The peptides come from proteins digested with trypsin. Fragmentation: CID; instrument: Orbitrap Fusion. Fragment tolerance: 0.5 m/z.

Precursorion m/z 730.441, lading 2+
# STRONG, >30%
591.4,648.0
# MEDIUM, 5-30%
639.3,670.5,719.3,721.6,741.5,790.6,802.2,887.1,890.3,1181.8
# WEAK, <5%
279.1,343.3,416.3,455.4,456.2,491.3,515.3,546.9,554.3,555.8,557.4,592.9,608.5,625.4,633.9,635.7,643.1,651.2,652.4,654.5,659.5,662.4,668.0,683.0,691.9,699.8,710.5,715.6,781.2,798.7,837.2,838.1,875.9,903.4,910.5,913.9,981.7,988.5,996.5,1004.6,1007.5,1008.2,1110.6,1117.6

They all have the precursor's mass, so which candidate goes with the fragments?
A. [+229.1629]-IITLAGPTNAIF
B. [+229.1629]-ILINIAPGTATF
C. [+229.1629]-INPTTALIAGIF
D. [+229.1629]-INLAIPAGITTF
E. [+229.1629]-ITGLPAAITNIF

[+229.1629]-IITLAGPTNAIF, labeled A. Matched b and y ions by option: 16 for A, 6 for B, 6 for C, 3 for D and 4 for E.

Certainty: 99%
Matched peaks:
343.3,b1
456.2,b2
652.4,b4-H2O
670.5,b4
719.3,y7
721.6,prec-H2O(2+)
741.5,b5
790.6,y8
798.7,b6
1004.6,y10
1117.6,y11
1181.8,b10